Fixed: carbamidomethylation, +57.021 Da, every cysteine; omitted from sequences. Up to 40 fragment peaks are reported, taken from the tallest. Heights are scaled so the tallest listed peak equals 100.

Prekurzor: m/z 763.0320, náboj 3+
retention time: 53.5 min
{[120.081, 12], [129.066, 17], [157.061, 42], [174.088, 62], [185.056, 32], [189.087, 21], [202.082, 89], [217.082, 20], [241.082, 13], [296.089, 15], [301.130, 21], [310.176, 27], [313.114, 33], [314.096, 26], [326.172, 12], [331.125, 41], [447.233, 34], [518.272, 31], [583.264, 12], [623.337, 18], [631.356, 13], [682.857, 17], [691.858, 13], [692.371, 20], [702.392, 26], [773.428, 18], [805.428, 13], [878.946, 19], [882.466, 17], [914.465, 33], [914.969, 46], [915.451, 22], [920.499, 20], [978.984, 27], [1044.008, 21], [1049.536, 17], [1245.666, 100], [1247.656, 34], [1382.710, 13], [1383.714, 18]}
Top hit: NSEEAM[+15.9949]NLHPVEFAALAHYK (prob. 0.99)
Modified residues: oxidation on M6
Elemental formula: C101H151N27O32S
Theoretical neutral mass: 2286.0739 Da
Neutral mass: 2286.074 Da
Fragment matches: 1245.67 y(11) | 202.08 b(2) | 174.09 a(2) | 914.97 y(16)^2 M+1 | 331.13 b(3) | 447.23 y(3) | 313.11 b(3)-18 | 914.47 y(16)^2 | 185.06 b(2)-17 | 518.27 y(4) | 978.98 y(17)^2 | 310.18 y(2) | 314.10 b(3)-17 | 702.39 y(6) | 301.13 int. HY | 189.09 int. SE-28 | 920.50 y(8) | 217.08 int. SE | 878.95 y(15)^2 | 623.34 y(11)^2 | 773.43 y(7) | 1383.71 y(12) M+1 | 1049.54 y(9) | 682.86 y(12)-18^2 | 882.47 y(16)-64^2 | 805.43 y(14)^2 | 1382.71 y(12) | 631.36 y(5) | 691.86 y(12)^2 | 120.08 F immonium | 326.17 int. PVE

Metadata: Derived from Homo sapiens. Experimental condition: method: LC-MS/MS Q Exactive. For these spectra the fragmentation method was HCD.